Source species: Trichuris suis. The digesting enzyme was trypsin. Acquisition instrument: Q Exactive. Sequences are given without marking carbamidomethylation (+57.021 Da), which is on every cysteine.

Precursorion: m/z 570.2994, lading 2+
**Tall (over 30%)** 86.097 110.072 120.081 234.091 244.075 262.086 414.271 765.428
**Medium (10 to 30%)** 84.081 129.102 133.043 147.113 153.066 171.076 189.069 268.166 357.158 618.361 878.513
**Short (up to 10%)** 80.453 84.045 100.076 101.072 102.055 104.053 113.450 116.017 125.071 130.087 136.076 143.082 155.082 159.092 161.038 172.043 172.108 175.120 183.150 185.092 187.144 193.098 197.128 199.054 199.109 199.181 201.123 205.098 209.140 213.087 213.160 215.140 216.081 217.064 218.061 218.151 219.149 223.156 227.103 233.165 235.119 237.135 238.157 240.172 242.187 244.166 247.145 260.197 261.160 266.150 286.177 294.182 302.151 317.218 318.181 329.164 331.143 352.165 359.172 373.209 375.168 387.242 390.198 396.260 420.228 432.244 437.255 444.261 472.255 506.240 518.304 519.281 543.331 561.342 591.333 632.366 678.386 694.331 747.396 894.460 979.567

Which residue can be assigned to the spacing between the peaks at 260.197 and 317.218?
The difference is 57.021, which corresponds to glycine (G), residue mass 57.021.

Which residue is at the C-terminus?
K, that is, lysine.

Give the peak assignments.
84.081: imm. K-NH3
86.097: imm. L/I
120.081: imm. F
129.102: y1-H2O
130.087: y1-NH3
133.043: a1
147.113: y1
155.082: PG internal
187.144: TI-CO internal
197.128: TI-H2O internal
205.098: FG internal
215.140: TI internal
233.165: IF-CO internal
234.091: a2
242.187: y2-H2O
244.075: b2-H2O
260.197: y2
261.160: IF internal
262.086: b2
268.166: PGL internal
302.151: GFP internal
317.218: y3
318.181: IFG internal
352.165: FGF internal
357.158: b3-H2O
359.172: GFPG internal
375.168: b3
396.260: y4-H2O
414.271: y4
561.342: y5
618.361: y6
765.428: y7
878.513: y8
979.567: y9

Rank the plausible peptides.
CTIFGFPGLK
Certainty: very strong
Likely interfering peptide: VFFDISIGDK, charge 2, m/z 570.80; its peaks: b2 247.145, y4 432.244, y5 519.281, y6 632.366, y8 894.460